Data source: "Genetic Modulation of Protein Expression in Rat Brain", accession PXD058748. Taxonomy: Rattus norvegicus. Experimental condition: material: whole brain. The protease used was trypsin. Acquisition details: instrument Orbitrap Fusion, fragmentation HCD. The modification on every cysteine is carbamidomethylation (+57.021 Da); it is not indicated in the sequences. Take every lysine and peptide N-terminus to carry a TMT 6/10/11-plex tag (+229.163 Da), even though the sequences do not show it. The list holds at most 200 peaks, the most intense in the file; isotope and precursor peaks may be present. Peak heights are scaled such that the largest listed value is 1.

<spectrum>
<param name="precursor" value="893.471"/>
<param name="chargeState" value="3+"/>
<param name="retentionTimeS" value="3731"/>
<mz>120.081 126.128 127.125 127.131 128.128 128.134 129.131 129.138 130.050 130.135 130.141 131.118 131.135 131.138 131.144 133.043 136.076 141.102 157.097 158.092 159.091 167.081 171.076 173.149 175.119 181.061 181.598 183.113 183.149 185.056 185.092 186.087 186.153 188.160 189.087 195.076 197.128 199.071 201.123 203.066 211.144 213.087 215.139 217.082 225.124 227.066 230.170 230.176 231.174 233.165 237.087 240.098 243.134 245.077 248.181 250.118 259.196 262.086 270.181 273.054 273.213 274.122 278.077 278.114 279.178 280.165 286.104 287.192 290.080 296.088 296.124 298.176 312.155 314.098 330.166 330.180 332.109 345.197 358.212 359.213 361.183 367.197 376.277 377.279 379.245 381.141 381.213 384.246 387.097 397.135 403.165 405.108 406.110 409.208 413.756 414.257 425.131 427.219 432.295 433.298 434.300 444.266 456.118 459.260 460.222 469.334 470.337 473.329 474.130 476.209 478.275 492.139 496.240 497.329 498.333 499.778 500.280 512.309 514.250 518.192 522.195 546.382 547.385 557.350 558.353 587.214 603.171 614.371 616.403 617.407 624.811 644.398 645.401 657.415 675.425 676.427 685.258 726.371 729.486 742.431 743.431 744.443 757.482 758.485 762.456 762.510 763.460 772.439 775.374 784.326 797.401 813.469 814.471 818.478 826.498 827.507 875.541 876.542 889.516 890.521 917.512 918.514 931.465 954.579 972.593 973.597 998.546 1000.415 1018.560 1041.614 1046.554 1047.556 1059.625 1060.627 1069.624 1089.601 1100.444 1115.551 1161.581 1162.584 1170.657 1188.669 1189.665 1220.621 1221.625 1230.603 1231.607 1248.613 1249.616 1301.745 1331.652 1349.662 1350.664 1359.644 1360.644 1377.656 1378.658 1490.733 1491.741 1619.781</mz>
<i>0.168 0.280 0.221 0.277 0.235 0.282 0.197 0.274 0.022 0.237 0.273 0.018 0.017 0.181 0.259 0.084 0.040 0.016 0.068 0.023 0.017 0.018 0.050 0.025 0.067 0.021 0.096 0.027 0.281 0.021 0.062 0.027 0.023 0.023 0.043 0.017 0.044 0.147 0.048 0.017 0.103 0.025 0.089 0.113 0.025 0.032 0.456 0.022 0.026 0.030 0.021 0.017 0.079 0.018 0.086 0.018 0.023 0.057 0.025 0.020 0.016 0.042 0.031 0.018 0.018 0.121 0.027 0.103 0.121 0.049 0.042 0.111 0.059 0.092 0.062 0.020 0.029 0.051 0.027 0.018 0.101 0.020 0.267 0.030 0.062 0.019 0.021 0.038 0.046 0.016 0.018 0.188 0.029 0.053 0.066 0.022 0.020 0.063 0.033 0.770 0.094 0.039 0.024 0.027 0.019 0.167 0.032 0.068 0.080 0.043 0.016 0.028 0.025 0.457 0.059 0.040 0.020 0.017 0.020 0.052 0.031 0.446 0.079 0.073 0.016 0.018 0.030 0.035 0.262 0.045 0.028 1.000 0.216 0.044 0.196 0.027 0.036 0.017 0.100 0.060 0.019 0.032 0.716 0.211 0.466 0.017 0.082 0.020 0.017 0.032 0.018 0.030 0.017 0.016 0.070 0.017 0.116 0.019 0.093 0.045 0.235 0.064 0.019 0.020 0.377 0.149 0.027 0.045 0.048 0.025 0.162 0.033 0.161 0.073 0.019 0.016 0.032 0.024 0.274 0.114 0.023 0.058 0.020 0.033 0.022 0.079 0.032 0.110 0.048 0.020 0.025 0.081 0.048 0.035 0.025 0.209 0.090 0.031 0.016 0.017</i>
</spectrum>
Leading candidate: GPLFLCEDSELESPLSELGK
Estimated confidence: 0.99
Elemental formula: C113[13C]8H194N24[15N]2O39S
Calculated monoisotopic mass: 2677.3926 Da
Matched intensity: 84%
Cleavages seen: 19 of 19
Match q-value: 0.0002
Protein: Sorting nexin 19 (Snx19, D3ZXB9)
Location: 367-386
Taxon: Rattus norvegicus
Precursor neutral mass: 2677.391 Da
Fragment matches: 120.081 imm. F, 126.128 reporter, 127.125 reporter, 127.131 reporter, 128.128 reporter, 128.134 reporter, 129.131 reporter, 129.138 reporter, 130.135 reporter, 130.141 reporter, 131.135 reporter, 131.138 reporter, 131.144 reporter, 133.043 imm. C(cam), 157.097 internal SP-CO, 167.081 internal SP-H2O, 183.113 internal LS-H2O, 183.149 internal PL-CO, 185.056 internal DS-H2O, 185.092 internal SP, 189.087 internal SE-CO, 199.071 internal SE-H2O, 201.123 internal LS, 203.066 internal DS, 211.144 internal PL, 215.139 internal EL-CO, 217.082 internal SE, 225.124 internal EL-H2O, 227.066 internal ED-H2O, 230.170 cleaved tag, 231.174 cleaved tag iso1, 243.134 internal EL, 245.077 internal ED, 259.196 a1, 262.086 internal CE-CO, 274.122 internal LC, 280.165 internal SPL-H2O, 287.192 b1, 290.080 internal CE, 298.176 internal SPL, 312.155 internal SEL-H2O, 314.098 internal EDS-H2O, 330.166 internal SEL, 332.109 internal EDS, 358.212 internal PLF, 376.277 y1, 377.279 y1 iso1, 384.246 b2, 387.097 internal CED-H2O, 403.165 internal LCE, 405.108 internal CED, 406.110 internal CED iso1, 427.219 internal LESP, 433.298 y2, 434.300 y2 iso1, 469.334 a3, 470.337 a3 iso1, 492.139 internal CEDS, 497.329 b3, 498.333 b3 iso1, 518.192 internal LCED, 546.382 y3, 547.385 y3 iso1, 616.403 a4, 617.407 a4 iso1, 644.398 b4, 645.401 b4 iso1, 657.415 y4-H2O, 675.425 y4, 676.427 y4 iso1, 729.486 a5, 744.443 y5-H2O, 757.482 b5, 758.485 b5 iso1, 762.456 y5, 763.460 y5 iso1, 875.541 y6, 876.542 y6 iso1, 889.516 a6, 890.521 a6 iso1, 917.512 b6, 918.514 b6 iso1, 954.579 y7-H2O, 972.593 y7, 973.597 y7 iso1, 1018.560 a7, 1041.614 y8-H2O, 1046.554 b7, 1047.556 b7 iso1, 1059.625 y8, 1060.627 y8 iso1, 1161.581 b8, 1162.584 b8 iso1, 1170.657 y9-H2O, 1188.669 y9, 1189.665 y9 iso1, 1220.621 a9, 1221.625 a9 iso1, 1230.603 b9-H2O, 1231.607 b9-H2O iso1, 1248.613 b9, 1249.616 b9 iso1, 1301.745 y10, 1349.662 a10, 1350.664 a10 iso1, 1359.644 b10-H2O, 1360.644 b10-H2O iso1, 1377.656 b10, 1378.658 b10 iso1, 1490.733 b11, 1491.741 b11 iso1, 1619.781 b12